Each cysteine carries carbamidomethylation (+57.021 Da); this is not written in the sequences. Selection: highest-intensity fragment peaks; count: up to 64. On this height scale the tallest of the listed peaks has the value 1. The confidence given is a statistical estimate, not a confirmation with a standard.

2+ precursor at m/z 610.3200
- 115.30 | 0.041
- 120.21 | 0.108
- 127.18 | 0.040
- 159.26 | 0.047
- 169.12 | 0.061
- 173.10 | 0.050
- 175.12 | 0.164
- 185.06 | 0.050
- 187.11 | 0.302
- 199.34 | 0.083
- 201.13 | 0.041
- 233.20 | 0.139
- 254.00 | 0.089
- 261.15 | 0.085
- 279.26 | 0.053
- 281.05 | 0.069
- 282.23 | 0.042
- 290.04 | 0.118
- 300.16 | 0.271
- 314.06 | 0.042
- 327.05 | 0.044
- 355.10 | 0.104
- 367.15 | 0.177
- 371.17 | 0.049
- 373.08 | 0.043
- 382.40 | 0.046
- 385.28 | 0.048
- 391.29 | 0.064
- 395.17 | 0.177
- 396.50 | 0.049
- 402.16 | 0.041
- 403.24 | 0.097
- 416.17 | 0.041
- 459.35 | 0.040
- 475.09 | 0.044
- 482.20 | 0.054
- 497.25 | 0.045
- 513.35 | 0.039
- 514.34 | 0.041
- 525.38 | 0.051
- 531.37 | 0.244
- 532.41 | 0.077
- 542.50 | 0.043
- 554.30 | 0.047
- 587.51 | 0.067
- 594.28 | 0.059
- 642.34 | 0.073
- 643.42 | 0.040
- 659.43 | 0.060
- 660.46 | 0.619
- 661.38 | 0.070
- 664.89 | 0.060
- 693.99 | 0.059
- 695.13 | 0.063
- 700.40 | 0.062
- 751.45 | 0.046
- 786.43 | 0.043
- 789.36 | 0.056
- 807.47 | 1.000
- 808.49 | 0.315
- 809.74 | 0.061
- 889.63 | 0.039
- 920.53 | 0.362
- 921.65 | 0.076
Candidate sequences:
* EGLLFEQLDR: very high, 99%
Formula: C54H86N14O18
Calculated monoisotopic mass: 1218.6245 Da
Mass error: +0.8 ppm
Precursor neutral mass: 1218.625 Da
Peaks accounted for: immonium F = 120.21; b2-H2O = 169.12; y1 = 175.12; b2 = 187.11; y2 = 290.04; b3 = 300.16; b4-H2O = 395.17; y3 = 403.24; y4-H2O = 513.35; y4-NH3 = 514.34; y4 = 531.37; y5-H2O = 642.34; y5 = 660.46; y6 = 807.47; y6 13C = 808.49; y7 = 920.53; y7 13C = 921.65

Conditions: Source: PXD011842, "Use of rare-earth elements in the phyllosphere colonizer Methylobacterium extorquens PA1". Sample origin: Methylorubrum extorquens PA1. Sample conditions: strain: PA1; material: bacterial cells. Enzymatic digestion was performed using trypsin. The mass spectrometer used was Orbitrap Fusion, with HCD as the fragmentation method. MS2 resolution: low (0.5 m/z tolerance).